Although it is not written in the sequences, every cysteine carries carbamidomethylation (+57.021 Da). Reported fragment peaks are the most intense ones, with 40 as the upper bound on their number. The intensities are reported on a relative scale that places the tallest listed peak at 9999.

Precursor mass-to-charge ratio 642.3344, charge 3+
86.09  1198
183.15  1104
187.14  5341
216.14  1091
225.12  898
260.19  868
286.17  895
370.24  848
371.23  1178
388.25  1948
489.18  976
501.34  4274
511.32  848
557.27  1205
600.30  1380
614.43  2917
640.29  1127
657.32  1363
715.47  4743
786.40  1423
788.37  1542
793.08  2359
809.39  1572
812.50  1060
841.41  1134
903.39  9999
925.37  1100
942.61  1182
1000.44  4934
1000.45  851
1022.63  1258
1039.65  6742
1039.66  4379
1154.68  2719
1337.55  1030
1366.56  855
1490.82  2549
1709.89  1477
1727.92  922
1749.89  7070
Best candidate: TLAENAGMDPIN[Ammonia-loss]TLIQLK
Confidence in the match: 65%
Alternatives: other, probability 35%
Observed mass: 1923.981 Da
Annotation: y2 (260.19), y3 (388.25), y4 (501.34), y5 (614.43), y6 (715.47), y7 (812.50), y9 (1022.63), b3 (286.17), b6 (600.30), b7 (657.32), b8 (788.37), b9 (903.39), b10 (1000.44), y3-18 (370.24), y3-17 (371.23), b7-17 (640.29), a2 (187.14)

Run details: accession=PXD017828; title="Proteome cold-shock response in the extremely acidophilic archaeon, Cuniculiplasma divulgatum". This sample is of Cuniculiplasma divulgatum origin. Peptides were generated by digestion with trypsin.